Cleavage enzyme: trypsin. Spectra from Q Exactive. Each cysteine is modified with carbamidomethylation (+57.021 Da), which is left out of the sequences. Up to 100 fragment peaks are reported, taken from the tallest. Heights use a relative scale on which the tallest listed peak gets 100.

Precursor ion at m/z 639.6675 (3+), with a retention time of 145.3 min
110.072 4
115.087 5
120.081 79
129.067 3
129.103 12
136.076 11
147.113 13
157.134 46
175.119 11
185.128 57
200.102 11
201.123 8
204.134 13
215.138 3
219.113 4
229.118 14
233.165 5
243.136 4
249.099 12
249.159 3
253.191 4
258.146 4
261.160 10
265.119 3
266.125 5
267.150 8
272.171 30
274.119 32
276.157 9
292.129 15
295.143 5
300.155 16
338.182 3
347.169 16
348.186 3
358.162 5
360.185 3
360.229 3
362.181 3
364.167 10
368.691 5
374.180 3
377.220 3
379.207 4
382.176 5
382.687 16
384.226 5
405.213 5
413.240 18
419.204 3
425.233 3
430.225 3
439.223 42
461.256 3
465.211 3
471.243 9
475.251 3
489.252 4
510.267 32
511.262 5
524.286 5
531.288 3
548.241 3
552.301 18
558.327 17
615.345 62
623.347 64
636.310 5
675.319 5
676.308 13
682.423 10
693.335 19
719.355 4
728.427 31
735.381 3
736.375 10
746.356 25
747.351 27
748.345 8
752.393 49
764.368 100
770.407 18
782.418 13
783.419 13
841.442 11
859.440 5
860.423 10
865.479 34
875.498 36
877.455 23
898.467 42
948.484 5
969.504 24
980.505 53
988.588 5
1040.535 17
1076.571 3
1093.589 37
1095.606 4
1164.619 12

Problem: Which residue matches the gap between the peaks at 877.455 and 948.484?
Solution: Gap of 71.029 observed, consistent with residue mass 71.037 for alanine (A).

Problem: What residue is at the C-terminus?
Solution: K = lysine.

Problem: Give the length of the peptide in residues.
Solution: It has 19 residues.

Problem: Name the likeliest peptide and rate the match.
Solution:
#1 QHLGEAGALAAGAFALYEK (prob. 99%)

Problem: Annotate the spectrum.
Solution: 110.07 (immonium H), 120.08 (immonium F), 129.07 (AG internal), 129.10 (y1-H2O), 136.08 (immonium Y), 147.11 (y1), 157.13 (AL-CO internal), 185.13 (AL internal), 200.10 (AGA internal), 219.11 (AF internal), 249.10 (b2-NH3), 258.15 (y2-H2O), 266.13 (b2), 276.16 (y2), 300.16 (LGE internal), 347.17 (b7++), 362.18 (b3-NH3), 374.18 (b8-NH3++), 379.21 (b3), 382.69 (b8++), 419.20 (b4-NH3), 430.23 (b9-H2O++), 439.22 (y3), 510.27 (b11++), 548.24 (b5-NH3), 552.30 (y4), 623.35 (y5), 636.31 (b6), 675.32 (b7-H2O), 676.31 (b7-NH3), 693.34 (b7), 736.38 (a8), 746.36 (b8-H2O), 747.35 (b8-NH3), 752.39 (y6-H2O), 764.37 (b8), 770.41 (y6), 841.44 (y7), 859.44 (b9-H2O), 860.42 (b9-NH3), 877.46 (b9), 898.47 (y8), 948.48 (b10), 969.50 (y9), 1040.54 (y10)

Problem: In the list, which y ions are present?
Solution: y1, y2, y3, y4, y5, y6, y7, y8, y9 and y10.

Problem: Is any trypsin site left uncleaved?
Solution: The peptide contains none.

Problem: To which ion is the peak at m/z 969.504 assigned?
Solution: The annotation at m/z 969.504 is y9, which stands for the last 9 residues (AGAFALYEK), charge 1+.